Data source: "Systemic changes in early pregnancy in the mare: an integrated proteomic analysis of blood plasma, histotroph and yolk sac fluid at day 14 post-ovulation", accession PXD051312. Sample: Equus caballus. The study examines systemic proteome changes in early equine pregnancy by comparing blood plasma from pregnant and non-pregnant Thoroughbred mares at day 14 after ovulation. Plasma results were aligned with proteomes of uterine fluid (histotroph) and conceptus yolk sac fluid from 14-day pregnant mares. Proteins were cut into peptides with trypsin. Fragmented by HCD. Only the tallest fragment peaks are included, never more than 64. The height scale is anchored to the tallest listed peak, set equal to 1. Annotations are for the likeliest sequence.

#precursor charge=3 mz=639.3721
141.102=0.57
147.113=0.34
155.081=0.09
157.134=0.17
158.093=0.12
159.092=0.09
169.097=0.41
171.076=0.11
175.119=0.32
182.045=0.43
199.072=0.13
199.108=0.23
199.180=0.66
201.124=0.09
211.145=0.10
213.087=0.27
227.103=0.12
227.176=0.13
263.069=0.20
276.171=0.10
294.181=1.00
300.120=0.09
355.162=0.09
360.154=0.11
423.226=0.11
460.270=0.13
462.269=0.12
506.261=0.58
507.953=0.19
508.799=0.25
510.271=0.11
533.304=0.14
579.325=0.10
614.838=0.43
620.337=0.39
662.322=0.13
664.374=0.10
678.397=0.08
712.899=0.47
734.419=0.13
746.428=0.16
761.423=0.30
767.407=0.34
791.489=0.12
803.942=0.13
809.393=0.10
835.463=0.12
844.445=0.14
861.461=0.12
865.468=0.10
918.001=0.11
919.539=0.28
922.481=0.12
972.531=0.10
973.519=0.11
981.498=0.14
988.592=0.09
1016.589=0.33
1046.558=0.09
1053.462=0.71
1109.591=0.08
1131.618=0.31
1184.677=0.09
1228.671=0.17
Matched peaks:
y1 +K 147.113
y2 +F 294.181
y4 +PD 506.261
y11++ 664.374
y12++ +P 712.899
y13++ +P 761.423
b2 +LI 227.176
y2-H2O 276.171
a2 199.180
PDF internal 360.154
PPLD internal 423.226
PPLDR internal 579.325
PPLDRV internal 678.397
Top hit: LIPAPPLDRVPLQPDFK - confident, 99%
Modified residues: none; Theoretical neutral mass: 1915.0931 Da; Intensity explained: 30%; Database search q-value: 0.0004; Protein: Lipocalin 2 (LCN2, A0A9L0SLH9); Species: Equus caballus
Another precursor seems to contribute: RFQETFEDVFSASSLR (3+, m/z 640.31): y1 175.119, y4 462.269, y5 533.304, y6 620.337, b5 662.322, y7 767.407, b6 809.393, y9 981.498, b8 1053.462